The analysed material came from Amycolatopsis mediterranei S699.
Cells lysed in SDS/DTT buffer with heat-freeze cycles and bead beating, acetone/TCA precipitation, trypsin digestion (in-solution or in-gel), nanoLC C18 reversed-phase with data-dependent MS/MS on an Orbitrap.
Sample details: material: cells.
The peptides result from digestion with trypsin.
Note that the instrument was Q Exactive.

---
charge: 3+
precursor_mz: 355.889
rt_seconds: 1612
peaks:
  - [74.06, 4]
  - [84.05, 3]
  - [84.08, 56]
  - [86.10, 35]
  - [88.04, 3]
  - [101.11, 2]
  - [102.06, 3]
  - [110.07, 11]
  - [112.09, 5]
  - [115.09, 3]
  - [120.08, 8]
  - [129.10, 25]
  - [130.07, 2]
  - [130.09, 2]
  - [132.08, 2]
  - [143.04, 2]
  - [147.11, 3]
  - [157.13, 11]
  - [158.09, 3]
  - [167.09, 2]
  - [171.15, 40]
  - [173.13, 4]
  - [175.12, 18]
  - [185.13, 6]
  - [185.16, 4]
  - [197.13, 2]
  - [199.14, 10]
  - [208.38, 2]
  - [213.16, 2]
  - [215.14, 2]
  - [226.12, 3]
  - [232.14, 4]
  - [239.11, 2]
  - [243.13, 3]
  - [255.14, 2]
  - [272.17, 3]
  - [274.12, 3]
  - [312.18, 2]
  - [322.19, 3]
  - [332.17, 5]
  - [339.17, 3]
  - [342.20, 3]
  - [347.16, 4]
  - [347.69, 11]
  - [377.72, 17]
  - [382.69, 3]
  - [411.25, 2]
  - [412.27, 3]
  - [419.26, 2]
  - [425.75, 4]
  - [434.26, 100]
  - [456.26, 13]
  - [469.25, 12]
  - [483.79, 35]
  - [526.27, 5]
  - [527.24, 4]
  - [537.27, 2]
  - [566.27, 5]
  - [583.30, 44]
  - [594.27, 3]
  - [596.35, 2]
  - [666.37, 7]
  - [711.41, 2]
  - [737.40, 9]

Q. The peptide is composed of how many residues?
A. Peptide length = 10 residues.

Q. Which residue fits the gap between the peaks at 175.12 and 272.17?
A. They sit 97.05 apart, and that matches proline (P) (residue mass 97.05).

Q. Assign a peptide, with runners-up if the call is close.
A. VVLAARPSPR
Conf.: 99%

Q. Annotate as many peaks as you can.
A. 86.10 = imm(L/I), 112.09 = imm(R-NH3), 157.13 = internal LA-CO, 158.09 = y1-NH3, 171.15 = a2, 175.12 = y1, 185.13 = internal LA, 185.16 = internal VL-CO, 199.14 = b2, 213.16 = internal VL, 255.14 = y2-NH3, 272.17 = y2, 342.20 = y6^2+, 377.72 = y7^2+, 412.27 = internal LAAR, 425.75 = y8-NH3^2+, 434.26 = y8^2+, 456.26 = y4, 483.79 = y9^2+, 666.37 = y6-NH3, 737.40 = y7-NH3

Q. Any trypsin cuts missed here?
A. Zero.

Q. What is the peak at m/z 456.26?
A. The ion y4 gives the peak at m/z 456.26; it corresponds to the last 4 residues (PSPR), charge 1+.

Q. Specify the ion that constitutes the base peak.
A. The ion y8^2+ gives the peak at m/z 434.26; it corresponds to the last 8 residues (LAARPSPR), charge 2+.